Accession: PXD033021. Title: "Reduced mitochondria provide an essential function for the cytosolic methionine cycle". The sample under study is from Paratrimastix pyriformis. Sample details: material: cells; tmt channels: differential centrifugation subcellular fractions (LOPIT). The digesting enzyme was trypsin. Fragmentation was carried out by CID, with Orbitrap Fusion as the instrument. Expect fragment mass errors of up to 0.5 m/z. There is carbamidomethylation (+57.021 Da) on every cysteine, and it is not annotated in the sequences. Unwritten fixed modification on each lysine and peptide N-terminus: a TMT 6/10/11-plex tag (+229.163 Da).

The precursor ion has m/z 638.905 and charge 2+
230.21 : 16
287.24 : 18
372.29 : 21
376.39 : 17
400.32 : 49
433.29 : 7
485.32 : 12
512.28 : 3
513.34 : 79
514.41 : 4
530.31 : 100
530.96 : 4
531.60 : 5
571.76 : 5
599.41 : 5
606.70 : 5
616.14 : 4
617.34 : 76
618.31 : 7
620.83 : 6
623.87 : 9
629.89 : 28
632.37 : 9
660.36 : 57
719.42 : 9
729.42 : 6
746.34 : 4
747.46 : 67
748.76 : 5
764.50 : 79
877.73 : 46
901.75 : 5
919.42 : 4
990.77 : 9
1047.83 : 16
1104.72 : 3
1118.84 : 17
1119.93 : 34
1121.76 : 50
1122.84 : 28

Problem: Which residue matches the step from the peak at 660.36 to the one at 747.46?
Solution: Subtraction gives 87.10, which matches the residue mass of serine (S) (87.03).

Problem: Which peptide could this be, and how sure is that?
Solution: GLLFSPGK (confidence 0.99)

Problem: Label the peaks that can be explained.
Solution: 376.39 y1, 433.29 y2, 530.31 y3, 617.34 y4, 764.50 y5, 877.73 y6, 990.77 y7, 287.24 b1, 400.32 b2, 513.34 b3, 660.36 b4, 747.46 b5, 901.75 b7, 512.28 y3-H2O, 599.41 y4-H2O, 746.34 y5-H2O, 729.42 b5-H2O, 372.29 a2, 485.32 a3, 632.37 a4, 719.42 a5, 629.89 p-H2O++, 514.41 b3 iso1, 618.31 y4 iso1

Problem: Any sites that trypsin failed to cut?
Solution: None.

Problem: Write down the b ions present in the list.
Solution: b1, b2, b3, b4, b5 and b7.

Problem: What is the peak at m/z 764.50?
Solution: The signal at m/z 764.50 is annotated y5: the last 5 residues (FSPGK), charge 1+.

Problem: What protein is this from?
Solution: Glutamate dehydrogenase (PAPYR_6291, A0ABQ8UHX7), residues 362 to 369 (not unique: other genes encoding it, 1).